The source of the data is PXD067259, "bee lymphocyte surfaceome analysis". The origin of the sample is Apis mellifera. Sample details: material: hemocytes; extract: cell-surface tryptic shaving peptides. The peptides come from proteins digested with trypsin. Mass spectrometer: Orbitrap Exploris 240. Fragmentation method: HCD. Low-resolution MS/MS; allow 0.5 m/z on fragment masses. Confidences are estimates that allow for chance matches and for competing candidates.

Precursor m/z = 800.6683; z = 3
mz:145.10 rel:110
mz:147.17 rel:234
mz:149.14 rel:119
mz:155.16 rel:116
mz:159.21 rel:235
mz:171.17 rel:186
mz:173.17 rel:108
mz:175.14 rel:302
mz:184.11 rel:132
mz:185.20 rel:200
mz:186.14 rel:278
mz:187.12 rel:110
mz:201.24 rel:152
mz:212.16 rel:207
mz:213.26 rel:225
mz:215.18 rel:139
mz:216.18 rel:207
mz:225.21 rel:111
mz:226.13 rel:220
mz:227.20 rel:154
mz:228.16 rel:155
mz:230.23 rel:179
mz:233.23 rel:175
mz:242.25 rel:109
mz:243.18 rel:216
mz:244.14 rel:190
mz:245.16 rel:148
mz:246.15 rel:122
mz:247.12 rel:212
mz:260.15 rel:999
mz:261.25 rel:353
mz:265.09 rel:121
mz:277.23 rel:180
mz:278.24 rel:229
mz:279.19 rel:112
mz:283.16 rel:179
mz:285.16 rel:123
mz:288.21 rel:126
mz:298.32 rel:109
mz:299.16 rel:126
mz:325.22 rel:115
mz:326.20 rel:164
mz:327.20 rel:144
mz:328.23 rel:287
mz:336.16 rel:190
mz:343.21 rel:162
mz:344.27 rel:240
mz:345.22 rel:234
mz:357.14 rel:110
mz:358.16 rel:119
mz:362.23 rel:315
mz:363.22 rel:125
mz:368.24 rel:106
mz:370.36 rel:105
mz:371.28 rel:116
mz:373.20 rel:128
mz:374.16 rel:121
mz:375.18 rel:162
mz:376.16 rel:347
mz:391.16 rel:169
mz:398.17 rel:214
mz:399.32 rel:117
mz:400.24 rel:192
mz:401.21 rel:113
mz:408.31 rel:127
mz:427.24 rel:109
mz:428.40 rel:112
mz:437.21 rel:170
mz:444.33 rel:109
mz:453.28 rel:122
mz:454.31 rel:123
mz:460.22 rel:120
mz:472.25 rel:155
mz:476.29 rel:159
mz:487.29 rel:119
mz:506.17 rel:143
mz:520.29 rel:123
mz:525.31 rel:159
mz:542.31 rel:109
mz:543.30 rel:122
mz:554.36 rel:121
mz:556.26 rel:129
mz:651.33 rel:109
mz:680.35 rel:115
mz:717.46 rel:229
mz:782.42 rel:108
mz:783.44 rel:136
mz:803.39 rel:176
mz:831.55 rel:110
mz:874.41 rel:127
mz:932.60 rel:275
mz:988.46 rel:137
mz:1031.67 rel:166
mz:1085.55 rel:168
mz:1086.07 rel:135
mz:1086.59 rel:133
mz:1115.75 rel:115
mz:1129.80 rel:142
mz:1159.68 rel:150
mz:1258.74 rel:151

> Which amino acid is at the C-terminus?
Lysine, K.

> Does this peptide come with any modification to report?
No modifications to list.

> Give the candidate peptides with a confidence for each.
{"DGYTQDVYNSGDPNADYYTNK": "confident"}

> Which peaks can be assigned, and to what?
145.10 (a2), 147.17 (y1), 173.17 (b2), 243.18 (y2-H2O), 336.16 (b3), 362.23 (y3), 437.21 (b4), 525.31 (y4), 680.35 (b6), 803.39 (y6), 874.41 (y7), 988.46 (y8), 1085.55 (y9)